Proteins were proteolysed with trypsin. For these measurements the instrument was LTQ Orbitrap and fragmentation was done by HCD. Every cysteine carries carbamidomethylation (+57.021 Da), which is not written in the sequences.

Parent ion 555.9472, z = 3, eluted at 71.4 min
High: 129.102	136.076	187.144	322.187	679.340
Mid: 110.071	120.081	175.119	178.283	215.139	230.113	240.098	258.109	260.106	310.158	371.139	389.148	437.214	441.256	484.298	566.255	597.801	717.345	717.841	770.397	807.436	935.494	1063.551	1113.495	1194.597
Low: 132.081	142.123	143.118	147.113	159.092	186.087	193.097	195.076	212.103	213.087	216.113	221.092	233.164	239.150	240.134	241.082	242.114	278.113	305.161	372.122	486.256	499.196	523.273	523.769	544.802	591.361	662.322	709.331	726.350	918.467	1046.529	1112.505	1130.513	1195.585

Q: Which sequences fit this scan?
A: TIQEMQQKLEDFR
ID confidence: 99%

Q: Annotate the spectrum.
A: 187.144 = a2; 322.187 = y2; 679.340 = y5; 717.841 = y11-NH3^2; 807.436 = y6; 935.494 = y7; 215.139 = b2; 120.081 = imm F; 717.345 = y11-H2O^2; 566.255 = y4; 1063.551 = y8; 1194.597 = y9; 258.109 = internal QE; 437.214 = y3; 371.139 = internal QEM-H2O; 175.119 = y1; 260.106 = internal MQ; 597.801 = y9^2; 389.148 = internal QEM; 240.098 = internal QE-H2O; 230.113 = internal QE-CO; 726.350 = y11^2; 486.256 = internal KLED; 523.769 = y8-NH3^2; 918.467 = y7-NH3; 662.322 = y10^2; 1046.529 = y8-NH3; 305.161 = y2-NH3; 523.273 = y8-H2O^2

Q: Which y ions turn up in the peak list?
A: y1, y2, y3, y4, y5, y6, y7, y8, y9, y10 and y11.